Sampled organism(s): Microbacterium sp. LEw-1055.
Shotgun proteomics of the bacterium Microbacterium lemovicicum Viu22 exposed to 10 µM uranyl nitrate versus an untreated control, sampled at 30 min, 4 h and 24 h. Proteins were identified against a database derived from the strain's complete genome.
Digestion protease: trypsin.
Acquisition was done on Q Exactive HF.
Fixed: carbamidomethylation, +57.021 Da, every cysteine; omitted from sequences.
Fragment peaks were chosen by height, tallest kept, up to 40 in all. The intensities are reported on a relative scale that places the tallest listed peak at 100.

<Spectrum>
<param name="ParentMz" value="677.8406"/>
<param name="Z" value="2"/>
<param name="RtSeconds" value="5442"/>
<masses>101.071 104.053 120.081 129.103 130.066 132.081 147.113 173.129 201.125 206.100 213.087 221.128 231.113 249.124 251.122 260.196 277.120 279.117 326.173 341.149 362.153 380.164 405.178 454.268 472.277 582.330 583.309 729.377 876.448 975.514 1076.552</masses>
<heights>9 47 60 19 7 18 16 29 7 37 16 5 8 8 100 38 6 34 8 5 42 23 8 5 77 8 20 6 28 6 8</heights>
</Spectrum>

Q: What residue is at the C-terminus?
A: Lysine, K.

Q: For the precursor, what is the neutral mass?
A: Result 1353.667 Da; calc: (m/z − 1.00728) × 2.

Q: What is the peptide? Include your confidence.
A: MFTVFEQPDLK (99%)

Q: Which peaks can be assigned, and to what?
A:
| m/z | ion |
|---|---|
| 101.07 | immonium Q |
| 104.05 | immonium M |
| 120.08 | immonium F |
| 129.10 | y1-H2O |
| 147.11 | y1 |
| 173.13 | int TV-CO |
| 201.13 | int TV |
| 213.09 | int PD |
| 221.13 | int FT-CO |
| 231.11 | int FT-H2O |
| 249.12 | int FT |
| 251.12 | a2 |
| 260.20 | y2 |
| 277.12 | int FE |
| 279.12 | b2 |
| 326.17 | int PDL |
| 362.15 | b3-H2O |
| 380.16 | b3 |
| 405.18 | int FEQ |
| 454.27 | y4-H2O |
| 472.28 | y4 |
| 582.33 | y5-H2O |
| 583.31 | y5-NH3 |
| 729.38 | y6 |
| 876.45 | y7 |
| 975.51 | y8 |
| 1076.55 | y9 |

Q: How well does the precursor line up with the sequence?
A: Theory gives m/z 677.8392; the error is then +2.0 ppm.

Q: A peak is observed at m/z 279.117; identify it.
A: You are looking at b2 at m/z 279.117, which corresponds to the first 2 residues (MF), charge 1+.